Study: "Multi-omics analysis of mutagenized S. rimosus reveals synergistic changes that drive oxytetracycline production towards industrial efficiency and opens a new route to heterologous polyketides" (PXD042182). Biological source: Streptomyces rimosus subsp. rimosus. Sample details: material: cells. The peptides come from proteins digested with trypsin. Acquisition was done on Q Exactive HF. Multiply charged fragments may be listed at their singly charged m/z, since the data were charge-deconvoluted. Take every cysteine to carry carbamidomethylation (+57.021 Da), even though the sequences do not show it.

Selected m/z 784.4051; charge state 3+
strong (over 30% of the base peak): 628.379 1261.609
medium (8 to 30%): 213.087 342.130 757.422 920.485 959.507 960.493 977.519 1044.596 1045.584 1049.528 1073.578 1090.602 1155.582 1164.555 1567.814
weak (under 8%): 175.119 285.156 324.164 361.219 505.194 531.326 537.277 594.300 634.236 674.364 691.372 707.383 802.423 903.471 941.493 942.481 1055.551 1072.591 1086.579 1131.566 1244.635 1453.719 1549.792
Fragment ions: 175.12 = y1+ | 213.09 = int(PD) | 285.16 = b3+ | 342.13 = int(PDE) | 361.22 = y3+ | 505.19 = int(PDEY) | 531.33 = y5+ | 628.38 = y6+ | 634.24 = int(PDEYE) | 674.36 = b7-NH3+ | 757.42 = y7+ | 802.42 = b8-NH3+ | 903.47 = b9-NH3+ | 959.51 = b10-H2O+ | 960.49 = b10-NH3+ | 977.52 = b10+ | 1049.53 = y9+ | 1072.59 = b11-H2O+ | 1073.58 = b11-NH3+ | 1090.60 = b11+ | 1164.56 = y10+ | 1261.61 = y11+
Top candidate: QGVVGLHQTGIPDEYEPGLSVR
Conf.: 99%
Other possibilities: none
Intensity explained: 72% | Cleavages seen: 10 of 21 | Protein's organism: Streptomyces rimosus | Stretches of unproven order: Q1-V3, V4-G10, E14-Y15, G18-L19, S20-V21